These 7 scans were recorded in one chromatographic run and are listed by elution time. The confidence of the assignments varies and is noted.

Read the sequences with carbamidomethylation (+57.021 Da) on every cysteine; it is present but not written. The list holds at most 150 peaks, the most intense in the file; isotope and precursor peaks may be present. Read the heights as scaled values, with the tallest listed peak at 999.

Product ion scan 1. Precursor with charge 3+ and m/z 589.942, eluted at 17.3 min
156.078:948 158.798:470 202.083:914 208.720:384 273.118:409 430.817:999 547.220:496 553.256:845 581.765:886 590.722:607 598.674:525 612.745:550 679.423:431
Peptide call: NSAAYVGPSNNEHAISH
Match confidence: 90%
Also possible: none found
PTMs: none; Elemental formula: C74H110N24O27; Matched intensity: 47%; Bonds covered: 5 of 16; Termini: one end was not made by the enzyme
Explained peaks: 156.08: y1; 202.08: b2; 273.12: b3; 553.26: y10 2+; 581.77: y11 2+

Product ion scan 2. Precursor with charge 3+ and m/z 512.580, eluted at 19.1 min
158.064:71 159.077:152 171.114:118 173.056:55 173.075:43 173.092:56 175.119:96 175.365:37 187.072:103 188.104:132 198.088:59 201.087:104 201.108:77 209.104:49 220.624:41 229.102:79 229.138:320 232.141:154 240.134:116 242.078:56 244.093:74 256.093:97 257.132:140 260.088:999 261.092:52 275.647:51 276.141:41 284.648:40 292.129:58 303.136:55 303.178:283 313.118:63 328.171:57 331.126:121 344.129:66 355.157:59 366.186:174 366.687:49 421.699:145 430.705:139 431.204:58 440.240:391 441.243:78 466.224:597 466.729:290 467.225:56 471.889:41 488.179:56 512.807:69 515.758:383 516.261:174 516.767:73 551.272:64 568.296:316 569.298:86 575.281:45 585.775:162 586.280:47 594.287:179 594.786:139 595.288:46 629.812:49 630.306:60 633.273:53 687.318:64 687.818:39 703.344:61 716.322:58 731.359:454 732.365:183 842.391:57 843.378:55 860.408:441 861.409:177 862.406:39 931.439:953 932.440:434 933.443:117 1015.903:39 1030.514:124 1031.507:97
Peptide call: ADARMLM(ox)YQHQR
Match confidence: 55%
Also possible: ADARM(ox)LMYQHQR, 45%
Explained peaks (best match): 159.08: a2; 175.12: y1; 187.07: b2; 220.62: y3 2+; 276.14: y4-NH3 2+; 284.65: y4 2+; 303.18: y2; 366.19: y5 2+; 366.69: y5 2+ 13C; 440.24: y3; 441.24: y3 13C; 551.27: y4-NH3; 568.30: y4; 569.30: y4 13C; 731.36: y5; 732.37: y5 13C

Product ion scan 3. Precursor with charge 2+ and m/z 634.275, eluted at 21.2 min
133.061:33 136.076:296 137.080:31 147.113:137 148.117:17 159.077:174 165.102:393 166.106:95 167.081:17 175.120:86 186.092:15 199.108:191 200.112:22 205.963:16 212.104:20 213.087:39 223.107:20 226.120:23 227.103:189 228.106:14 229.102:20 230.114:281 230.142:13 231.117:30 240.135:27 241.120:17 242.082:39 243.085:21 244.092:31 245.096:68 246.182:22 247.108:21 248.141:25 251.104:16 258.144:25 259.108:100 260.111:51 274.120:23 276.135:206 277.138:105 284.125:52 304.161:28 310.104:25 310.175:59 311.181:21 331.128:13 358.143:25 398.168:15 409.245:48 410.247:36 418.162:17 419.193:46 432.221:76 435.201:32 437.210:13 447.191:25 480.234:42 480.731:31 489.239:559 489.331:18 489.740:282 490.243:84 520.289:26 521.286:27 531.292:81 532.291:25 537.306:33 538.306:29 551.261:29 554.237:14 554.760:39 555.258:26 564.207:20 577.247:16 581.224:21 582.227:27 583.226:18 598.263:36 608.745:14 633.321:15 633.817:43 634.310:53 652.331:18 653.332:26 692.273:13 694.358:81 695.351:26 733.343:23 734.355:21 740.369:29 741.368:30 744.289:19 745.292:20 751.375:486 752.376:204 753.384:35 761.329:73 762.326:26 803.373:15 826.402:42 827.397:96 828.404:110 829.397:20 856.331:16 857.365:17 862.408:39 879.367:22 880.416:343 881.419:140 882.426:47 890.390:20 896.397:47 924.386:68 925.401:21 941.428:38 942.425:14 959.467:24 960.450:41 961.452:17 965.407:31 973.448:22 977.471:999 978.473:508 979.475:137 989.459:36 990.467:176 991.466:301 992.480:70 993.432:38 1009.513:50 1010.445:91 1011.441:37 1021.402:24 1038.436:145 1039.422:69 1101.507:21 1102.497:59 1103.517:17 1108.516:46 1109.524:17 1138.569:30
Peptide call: RYDYYYNPN
Match confidence: 80%
Also possible: other, 20%
Explained peaks: 133.06: y1; 136.08: immonium Y; 137.08: immonium Y 13C; 212.10: y2-H2O; 213.09: y2-NH3; 230.11: y2; 231.12: y2 13C; 435.20: b3; 598.26: b4; 744.29: b5-NH3; 761.33: b5; 762.33: b5 13C; 896.40: a6; 924.39: b6; 1010.45: a7; 1011.44: a7 13C; 1021.40: b7-NH3; 1038.44: b7

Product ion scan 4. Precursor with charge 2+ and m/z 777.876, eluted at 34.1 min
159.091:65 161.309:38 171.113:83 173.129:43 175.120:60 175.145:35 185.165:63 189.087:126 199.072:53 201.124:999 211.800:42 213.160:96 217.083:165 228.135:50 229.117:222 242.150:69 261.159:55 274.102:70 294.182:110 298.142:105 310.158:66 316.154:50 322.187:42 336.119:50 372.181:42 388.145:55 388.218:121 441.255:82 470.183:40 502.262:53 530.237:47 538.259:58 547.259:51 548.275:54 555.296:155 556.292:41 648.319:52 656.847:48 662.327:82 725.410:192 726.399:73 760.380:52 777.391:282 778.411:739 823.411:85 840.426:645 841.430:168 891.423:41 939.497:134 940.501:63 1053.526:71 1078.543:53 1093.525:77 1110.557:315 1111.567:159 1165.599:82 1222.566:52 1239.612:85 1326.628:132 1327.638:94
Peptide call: DISEGNVN(deam)GINFFK
Match confidence: 98%
Also possible: none found
PTMs: deamidation on N8; Elemental formula: C69H103N17O24; Matched intensity: 63%; Bonds covered: 10 of 13
Explained peaks: 171.11: internal GI; 189.09: internal SE-CO; 199.07: internal SE-H2O; 201.12: a2; 217.08: internal SE; 228.14: internal IN; 229.12: b2; 294.18: y2; 298.14: b3-H2O; 316.15: b3; 388.15: internal SEGN; 441.26: y3; 538.26: y4-NH3; 547.26: y10-NH3 2+; 555.30: y4; 725.41: y6; 823.41: y7-NH3; 840.43: y7; 841.43: y7 13C; 939.50: y8; 940.50: y8 13C; 1053.53: y9; 1093.53: y10-NH3; 1110.56: y10; 1111.57: y10 13C; 1222.57: y11-NH3; 1239.61: y11; 1326.63: y12; 1327.64: y12 13C

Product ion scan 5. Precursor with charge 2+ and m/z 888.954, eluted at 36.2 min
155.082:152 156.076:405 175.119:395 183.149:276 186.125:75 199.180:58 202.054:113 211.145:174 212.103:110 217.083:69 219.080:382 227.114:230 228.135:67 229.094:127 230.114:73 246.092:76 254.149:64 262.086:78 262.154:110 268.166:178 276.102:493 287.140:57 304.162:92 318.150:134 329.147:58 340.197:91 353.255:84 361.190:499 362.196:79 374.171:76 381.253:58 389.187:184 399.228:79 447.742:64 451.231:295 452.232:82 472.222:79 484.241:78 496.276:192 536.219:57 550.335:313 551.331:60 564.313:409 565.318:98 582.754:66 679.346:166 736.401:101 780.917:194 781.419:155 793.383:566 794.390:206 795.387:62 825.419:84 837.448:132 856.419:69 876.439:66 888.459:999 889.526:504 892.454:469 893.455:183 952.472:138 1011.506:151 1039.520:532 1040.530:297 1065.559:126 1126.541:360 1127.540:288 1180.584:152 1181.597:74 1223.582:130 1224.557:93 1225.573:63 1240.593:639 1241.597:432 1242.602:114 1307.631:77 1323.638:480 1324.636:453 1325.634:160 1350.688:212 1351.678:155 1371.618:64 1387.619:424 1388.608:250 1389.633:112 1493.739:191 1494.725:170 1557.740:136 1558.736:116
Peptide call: SEPLGLDLDTGEPIIAH
Match confidence: 99%
Also possible: none found
PTMs: none; Elemental formula: C78H125N19O28; Matched intensity: 14%; Bonds covered: 12 of 16; Termini: one end was not made by the enzyme
Explained peaks: 156.08: y1; 217.08: b2; 227.11: y2; 340.20: y3; 484.24: b5; 550.34: y5; 736.40: y7; 780.92: y15 2+; 781.42: y15 2+ 13C; 837.45: y8; 952.47: y9; 1065.56: y10; 1180.58: y11; 1181.60: y11 13C; 1350.69: y13

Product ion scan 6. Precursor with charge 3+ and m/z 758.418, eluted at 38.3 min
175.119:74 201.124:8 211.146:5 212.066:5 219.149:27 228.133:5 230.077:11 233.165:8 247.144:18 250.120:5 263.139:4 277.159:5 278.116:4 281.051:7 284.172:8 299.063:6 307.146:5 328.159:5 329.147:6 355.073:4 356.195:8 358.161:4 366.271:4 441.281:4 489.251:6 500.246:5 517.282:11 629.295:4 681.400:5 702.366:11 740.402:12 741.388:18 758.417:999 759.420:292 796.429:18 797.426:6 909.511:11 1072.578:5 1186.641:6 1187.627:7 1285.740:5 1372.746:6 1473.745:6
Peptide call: VFVNNLLTSVNYIN(deam)NAIVHK
Match confidence: 85%
Also possible: other, 15%
PTMs: deamidation on N14; Elemental formula: C104H165N27O30; Matched intensity: 67%; Bonds covered: 9 of 19
Explained peaks: 219.15: a2; 247.14: b2; 284.17: y2; 328.16: internal VNN; 681.40: y6; 758.42: parent 3+; 796.43: y7; 797.43: y7 13C; 909.51: y8; 1072.58: y9; 1186.64: y10; 1372.75: y12; 1473.75: y13

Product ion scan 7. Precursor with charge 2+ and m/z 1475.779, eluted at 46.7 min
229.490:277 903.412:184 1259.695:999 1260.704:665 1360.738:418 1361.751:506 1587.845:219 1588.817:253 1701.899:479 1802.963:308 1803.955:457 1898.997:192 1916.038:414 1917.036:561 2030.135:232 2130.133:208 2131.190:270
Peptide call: DIETPTYTILTN(deam)NITPEYINLELLR
Match confidence: 40%
Also possible: DIETPTYTILTNN(deam)ITPEYINLELLR, 30%; DIETPTYTILTNNITPEYINLELLR at M+1, 10%; other, 20%
Explained peaks (best match): 903.41: b8-H2O; 1259.70: y10; 1260.70: y10 13C; 1360.74: y11; 1361.75: y11 13C; 1587.85: y13; 1803.96: y15; 1899.00: y16-H2O; 1917.04: y16; 2030.14: y17; 2131.19: y18

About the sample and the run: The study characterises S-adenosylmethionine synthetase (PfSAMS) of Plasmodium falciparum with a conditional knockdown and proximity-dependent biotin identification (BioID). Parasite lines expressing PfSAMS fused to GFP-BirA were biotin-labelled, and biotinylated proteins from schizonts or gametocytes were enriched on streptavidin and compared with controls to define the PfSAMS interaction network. Biotin labelling (50 µM); streptavidin bead enrichment; SP3 tryptic digestion; nanoLC on HSS-T3 C18 with a 40-min gradient; Orbitrap Exploris 480 positive-mode DDA Top10; label-free quantification in MaxQuant; three technical replicates. Conditions of this sample: organism: Plasmodium falciparum; strain: NF54; extract: streptavidin pull-down of biotinylated proteins; method: nanoLC-MS/MS Orbitrap Exploris 480 DDA positive mode. Proteins were subjected to digestion with trypsin. Fragmentation method: HCD.